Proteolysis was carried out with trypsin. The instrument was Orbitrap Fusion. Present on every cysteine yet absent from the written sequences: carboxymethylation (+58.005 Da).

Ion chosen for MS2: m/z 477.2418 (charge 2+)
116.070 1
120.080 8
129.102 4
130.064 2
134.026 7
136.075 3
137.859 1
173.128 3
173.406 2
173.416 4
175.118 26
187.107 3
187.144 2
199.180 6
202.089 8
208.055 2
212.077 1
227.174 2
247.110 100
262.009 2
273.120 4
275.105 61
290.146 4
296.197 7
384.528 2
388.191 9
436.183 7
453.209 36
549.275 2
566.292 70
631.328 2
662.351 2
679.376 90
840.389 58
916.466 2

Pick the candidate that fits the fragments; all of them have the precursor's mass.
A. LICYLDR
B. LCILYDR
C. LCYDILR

B, sequence LCILYDR.

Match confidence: 99%
Peak annotations:
175.12  y1
290.15  y2
453.21  y3
566.29  y4
679.38  y5
840.39  y6
275.11  b2
388.19  b3
273.12  y2-NH3
436.18  y3-NH3
662.35  y5-NH3
247.11  a2
199.18  int IL-CO
227.17  int IL
136.08  Y immonium